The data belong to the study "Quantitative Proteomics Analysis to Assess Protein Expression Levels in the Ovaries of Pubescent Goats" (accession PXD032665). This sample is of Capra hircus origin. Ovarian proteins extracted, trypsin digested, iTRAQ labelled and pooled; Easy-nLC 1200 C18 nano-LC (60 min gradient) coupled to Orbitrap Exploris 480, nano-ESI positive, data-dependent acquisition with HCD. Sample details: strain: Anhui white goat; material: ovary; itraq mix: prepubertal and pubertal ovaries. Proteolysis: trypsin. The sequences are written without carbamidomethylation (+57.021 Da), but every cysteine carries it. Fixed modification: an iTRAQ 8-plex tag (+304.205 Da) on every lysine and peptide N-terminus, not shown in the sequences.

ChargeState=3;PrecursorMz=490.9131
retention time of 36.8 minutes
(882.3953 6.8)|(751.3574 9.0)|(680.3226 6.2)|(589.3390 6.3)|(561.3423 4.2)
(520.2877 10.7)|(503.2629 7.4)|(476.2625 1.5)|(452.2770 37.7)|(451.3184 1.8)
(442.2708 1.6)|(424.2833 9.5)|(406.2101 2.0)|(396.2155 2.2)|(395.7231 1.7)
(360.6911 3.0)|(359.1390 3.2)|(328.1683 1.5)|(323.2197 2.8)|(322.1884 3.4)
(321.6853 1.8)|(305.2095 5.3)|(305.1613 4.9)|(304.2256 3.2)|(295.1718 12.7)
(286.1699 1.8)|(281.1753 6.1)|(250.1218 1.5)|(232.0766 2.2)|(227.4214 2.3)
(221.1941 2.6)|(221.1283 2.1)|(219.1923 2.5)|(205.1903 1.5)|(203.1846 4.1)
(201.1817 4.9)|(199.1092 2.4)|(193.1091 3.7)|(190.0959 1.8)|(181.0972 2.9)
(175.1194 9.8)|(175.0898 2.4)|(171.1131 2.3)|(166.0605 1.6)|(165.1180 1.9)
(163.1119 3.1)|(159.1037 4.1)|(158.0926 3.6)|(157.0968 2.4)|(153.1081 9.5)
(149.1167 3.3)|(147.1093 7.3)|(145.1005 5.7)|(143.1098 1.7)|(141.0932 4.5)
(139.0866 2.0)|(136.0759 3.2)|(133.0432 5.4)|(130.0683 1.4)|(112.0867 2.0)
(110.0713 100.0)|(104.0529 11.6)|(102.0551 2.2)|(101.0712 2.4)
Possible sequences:
* FHMACPTFR (0.99)
PTMs: only the fixed ones
Molecular formula: C59[13C]7H99N18[15N]O15S2
Calculated mass: 1469.7215 Da
Error: -2.7 ppm
Bond coverage: 7 of 8
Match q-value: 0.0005
Precursor neutral mass: 1469.717 Da
Marked peaks: {"y1": 175.1194, "y2": 322.1884, "y4": 520.2877, "y5": 680.3226, "y6": 751.3574, "y7": 882.3953, "b1": 452.2770, "b2": 589.3390, "b2++": 295.1718, "b3++": 360.6911, "b4++": 396.2155, "y1-NH3": 158.0926, "y2-NH3": 305.1613, "y3-NH3": 406.2101, "y4-NH3": 503.2629, "b2-H2O++": 286.1699, "a1": 424.2833, "a2": 561.3423, "internal-PT-CO": 171.1131, "internal-PT-H2O": 181.0972, "internal-PT": 199.1092, "internal-AC": 232.0766, "internal-CPT": 359.1390, "imm(M)": 104.0529, "imm(H)": 110.0713, "imm(R-NH3)": 112.0867, "imm(C(cam))": 133.0432}